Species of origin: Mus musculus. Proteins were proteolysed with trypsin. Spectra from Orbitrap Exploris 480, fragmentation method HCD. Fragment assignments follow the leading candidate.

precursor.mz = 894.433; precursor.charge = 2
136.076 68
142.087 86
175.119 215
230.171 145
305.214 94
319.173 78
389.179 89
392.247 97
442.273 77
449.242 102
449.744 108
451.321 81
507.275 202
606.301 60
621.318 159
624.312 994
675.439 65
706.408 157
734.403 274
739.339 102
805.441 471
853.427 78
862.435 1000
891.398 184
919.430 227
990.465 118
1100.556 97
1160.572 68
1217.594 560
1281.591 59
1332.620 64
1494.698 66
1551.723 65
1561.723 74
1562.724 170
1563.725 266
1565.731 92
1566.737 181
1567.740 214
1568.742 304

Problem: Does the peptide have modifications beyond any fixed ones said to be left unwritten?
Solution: Yes; a TMTpro tag on the N-terminus and oxidation on M8.

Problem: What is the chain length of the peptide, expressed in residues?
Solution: Number of residues: 15.

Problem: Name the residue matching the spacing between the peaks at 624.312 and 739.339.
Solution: Gap: 115.027 | Match: aspartate (D) | Residue mass: 115.027

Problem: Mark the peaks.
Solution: 175.12 -> y1, 319.17 -> y3, 624.31 -> y6, 739.34 -> y7, 1281.59 -> y13, 392.25 -> b1, 507.28 -> b2, 621.32 -> b4, 734.40 -> b5, 805.44 -> b6, 389.18 -> y4-NH3, 606.30 -> y6-H2O, 919.43 -> y9-CH4SO, 990.47 -> y10-CH4SO, 1160.57 -> y12-CH4SO, 1217.59 -> y13-CH4SO, 1332.62 -> y14-CH4SO, 1100.56 -> b9-CH4SO, 706.41 -> a5, 862.44 -> prec-CH4SO^2+, 305.21 -> cleaved tag

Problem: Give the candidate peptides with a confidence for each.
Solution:
  [+304.2071]-SDGGLAPM[+15.9949]DAFSGSR (confident)

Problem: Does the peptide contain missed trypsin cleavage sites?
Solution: No site was missed.

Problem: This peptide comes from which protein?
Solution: 5-oxoprolinase (Oplah, Q8K010), residues 270 to 284.

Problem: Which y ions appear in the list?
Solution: y1, y3, y6, y7 and y13.

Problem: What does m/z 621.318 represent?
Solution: m/z 621.318 is b4: the first 4 residues (SDGG), charge 1+.